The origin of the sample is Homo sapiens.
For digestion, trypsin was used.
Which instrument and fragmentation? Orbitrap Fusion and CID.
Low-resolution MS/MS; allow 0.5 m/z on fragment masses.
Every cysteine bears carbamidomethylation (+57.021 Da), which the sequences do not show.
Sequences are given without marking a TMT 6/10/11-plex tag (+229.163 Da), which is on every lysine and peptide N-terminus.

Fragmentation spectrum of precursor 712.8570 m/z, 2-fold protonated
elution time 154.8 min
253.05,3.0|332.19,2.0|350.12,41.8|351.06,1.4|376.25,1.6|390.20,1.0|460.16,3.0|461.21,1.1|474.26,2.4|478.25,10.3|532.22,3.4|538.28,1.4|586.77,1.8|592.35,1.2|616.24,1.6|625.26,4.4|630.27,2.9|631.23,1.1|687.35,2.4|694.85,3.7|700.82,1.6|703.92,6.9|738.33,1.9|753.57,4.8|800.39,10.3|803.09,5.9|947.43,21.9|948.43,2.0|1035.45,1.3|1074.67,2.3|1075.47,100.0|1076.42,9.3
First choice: CPEAIFQPSF (prob. 50%) / CPEALFQPSF (prob. 50%)
These differ only by I and L, which have the same mass.
Measured neutral mass: 1423.699 Da
Identified fragments for the leading candidate: 1075.47 = b7, 350.12 = y3, 947.43 = b6, 478.25 = y4, 800.39 = b5, 1076.42 = b7 isotope, 703.92 = p-H2O++, 625.26 = y5, 460.16 = y4-H2O, 253.05 = y2, 687.35 = b4, 948.43 = b6 isotope, 616.24 = b3, 351.06 = y3 isotope, 390.20 = b1